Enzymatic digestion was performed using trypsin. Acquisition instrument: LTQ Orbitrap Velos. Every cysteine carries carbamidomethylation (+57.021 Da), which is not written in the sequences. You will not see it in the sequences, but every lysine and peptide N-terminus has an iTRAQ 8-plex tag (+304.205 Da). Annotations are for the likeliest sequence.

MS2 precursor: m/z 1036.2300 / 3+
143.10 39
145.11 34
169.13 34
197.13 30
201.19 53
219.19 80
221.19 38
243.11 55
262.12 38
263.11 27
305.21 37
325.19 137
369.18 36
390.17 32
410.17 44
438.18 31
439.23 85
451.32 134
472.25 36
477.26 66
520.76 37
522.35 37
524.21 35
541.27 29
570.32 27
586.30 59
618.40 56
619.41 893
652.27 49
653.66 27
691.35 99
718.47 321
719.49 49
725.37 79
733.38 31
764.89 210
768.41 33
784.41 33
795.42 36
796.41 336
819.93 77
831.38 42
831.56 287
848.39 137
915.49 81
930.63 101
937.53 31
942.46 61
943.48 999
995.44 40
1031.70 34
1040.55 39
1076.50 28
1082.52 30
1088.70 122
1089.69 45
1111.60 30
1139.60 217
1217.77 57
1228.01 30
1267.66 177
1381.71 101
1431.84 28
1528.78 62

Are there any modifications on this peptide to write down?
None to report.

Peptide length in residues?
Length: 23 residues.

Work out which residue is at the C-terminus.
K = lysine.

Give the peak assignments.
mz,ion
169.13,int PV-CO
197.13,int PV
243.11,int QN
305.21,cleaved tag
325.19,int PVQ
390.17,int QNF
410.17,int FFD
451.32,y1
472.25,int FPVQ
477.26,b2
522.35,y2
524.21,int NFFD
586.30,int PVQNF
619.41,y3
718.47,y4
725.37,b4
768.41,a5
796.41,b5
831.56,y5
930.63,y6
943.48,b6
1088.70,y8
1111.60,a8
1139.60,b8
1267.66,b9
1381.71,b10
1431.84,y11
1528.78,b11

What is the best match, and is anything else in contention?
GDFTAFPVQNFFDVEGTVIVPAK
Probability correct: 99%
Runners-up: -

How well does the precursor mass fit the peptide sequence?
The calculated m/z is 1036.2285, so the error is +1.5 ppm.

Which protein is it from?
Uncharacterized protein (PHATRDRAFT_38175, B7G554), residues 245 to 267.

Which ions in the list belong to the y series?
y1, y2, y3, y4, y5, y6, y8 and y11.